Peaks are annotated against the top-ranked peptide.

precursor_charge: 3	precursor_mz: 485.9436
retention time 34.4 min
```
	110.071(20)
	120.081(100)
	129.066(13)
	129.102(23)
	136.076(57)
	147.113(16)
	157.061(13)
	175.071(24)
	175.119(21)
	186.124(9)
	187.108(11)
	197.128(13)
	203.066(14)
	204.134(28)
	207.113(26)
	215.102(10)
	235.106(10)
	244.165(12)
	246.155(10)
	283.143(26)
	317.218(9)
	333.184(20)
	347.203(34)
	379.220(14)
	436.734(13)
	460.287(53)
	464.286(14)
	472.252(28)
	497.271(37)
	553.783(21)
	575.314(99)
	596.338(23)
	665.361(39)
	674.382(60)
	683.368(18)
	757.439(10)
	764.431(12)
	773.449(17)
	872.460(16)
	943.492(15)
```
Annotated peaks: 175.119 y(1) +R; 246.155 y(2) +A; 347.203 y(3) +T; 460.287 y(4) +L; 575.314 y(5) +D; 674.382 y(6) +V; 773.449 y(7) +V; 197.128 b(2) +VP; 497.271 b(5) +VSN; 596.338 b(6) +V; 683.368 b(7) +S; 665.361 b(7)-H2O; 764.431 b(8)-H2O; 187.108 internal VS; 215.102 internal VD
Putative peptide: VPVSNVSVVDLTAR
Reliability: near certain
Mods: none
Chemical formula: C63H110N18O21
Calculated monoisotopic mass: 1454.8093 Da
Intensity explained: 45%
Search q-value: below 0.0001
Source protein: Glyceraldehyde-3-phosphate dehydrogenase (NEZAVI_LOCUS9035, A0A9P0HCT7)
Location: 232-245
Neutral mass: 1454.809 Da

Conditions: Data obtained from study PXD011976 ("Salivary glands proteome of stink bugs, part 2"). Sampled organism(s): Nezara viridula. Salivary gland proteomes of two phytophagous stink bugs, the invasive brown marmorated stink bug and the native southern green stink bug, were characterised by LC-MS/MS to compare salivary protein functions relevant to plant-insect interactions. This part of the dataset holds the southern green stink bug sample. The sample: material: salivary glands; sex and stage: mature female; extract: soluble protein extract, trypsin digest. Proteins were digested with trypsin. Tandem mass spectra were obtained on Q Exactive Plus.